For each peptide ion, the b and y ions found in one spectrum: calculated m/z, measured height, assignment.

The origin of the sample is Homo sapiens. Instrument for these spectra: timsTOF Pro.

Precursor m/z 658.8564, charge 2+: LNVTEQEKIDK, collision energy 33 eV
<pre>
1203.622:60 (y10)
1170.600:119 (b10)
1089.579:542 (y9)
1055.573:399 (b9)
990.510:1000 (y8)
942.489:244 (b8)
889.463:357 (y7)
814.394:303 (b7)
760.420:536 (y6)
685.352:208 (b6)
632.361:488 (y5)
557.293:173 (b5)
503.319:464 (y4)
428.250:119 (b4)
375.224:369 (y3)
327.203:500 (b3)
262.140:232 (y2)
228.134:357 (b2)
</pre>

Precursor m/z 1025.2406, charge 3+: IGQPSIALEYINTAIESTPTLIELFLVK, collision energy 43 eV
<pre>
1673.972:155 (y15)
1602.935:61 (y14)
1584.863:365 (b15)
1489.851:61 (y13)
1471.779:338 (b14)
1400.742:128 (b13)
1388.275:155 (y25^2)
1360.809:297 (y12)
1299.694:162 (b12)
1273.777:162 (y11)
1185.651:216 (b11)
1172.729:1000 (y10)
1075.676:61 (y9)
1072.567:68 (b10)
974.628:236 (y8)
909.504:351 (b9)
888.014:216 (y16^2)
861.544:331 (y7)
801.971:378 (y14^2)
780.461:68 (b8)
748.460:257 (y6)
667.377:709 (b7)
637.392:284 (y11^2)
619.418:297 (y5)
596.340:446 (b6)
586.868:466 (y10^2)
538.342:311 (y9^2)
506.334:432 (y4)
483.256:459 (b5)
359.265:439 (y3)
299.171:304 (b3)
</pre>

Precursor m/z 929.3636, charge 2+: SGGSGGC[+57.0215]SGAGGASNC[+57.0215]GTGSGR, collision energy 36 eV
<pre>
1683.608:614 (b21)
1482.533:428 (b18)
1295.539:357 (y15)
1208.507:486 (y14)
1151.486:800 (y13)
1080.449:600 (y12)
1023.427:300 (y11)
963.358:714 (b13)
895.369:1000 (y9)
808.337:257 (y8)
778.278:314 (b10)
707.241:157 (b9)
694.294:343 (y7)
563.188:129 (b7)
534.263:314 (y6)
477.242:514 (y5)
376.194:614 (y4)
</pre>

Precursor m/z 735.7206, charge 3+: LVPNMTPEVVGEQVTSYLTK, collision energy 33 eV
<pre>
1224.647:404 (y11)
1125.579:404 (y10)
1080.576:91 (b10)
1068.557:545 (y9)
997.001:495 (y18^2)
981.507:565 (b9)
939.515:222 (y8)
882.439:636 (b8)
811.456:505 (y7)
775.409:495 (y14^2)
712.388:545 (y6)
662.361:344 (y12^2)
656.344:444 (b6)
612.827:1000 (y11^2)
611.340:687 (y5)
555.296:576 (b5)
524.308:505 (y4)
361.245:303 (y3)
248.160:606 (y2)
</pre>

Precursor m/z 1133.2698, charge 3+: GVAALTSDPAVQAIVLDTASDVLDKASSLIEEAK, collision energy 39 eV
<pre>
1621.356:393 (y32^2)
1550.319:411 (y30^2)
1493.777:589 (y29^2)
1443.253:720 (y28^2)
1399.737:318 (y27^2)
1342.224:505 (y26^2)
1208.645:561 (y23^2)
982.520:196 (b11)
715.362:374 (b8)
600.335:682 (b7)
513.303:514 (b6)
412.255:710 (b5)
299.171:1000 (b4)
228.134:448 (b3)
</pre>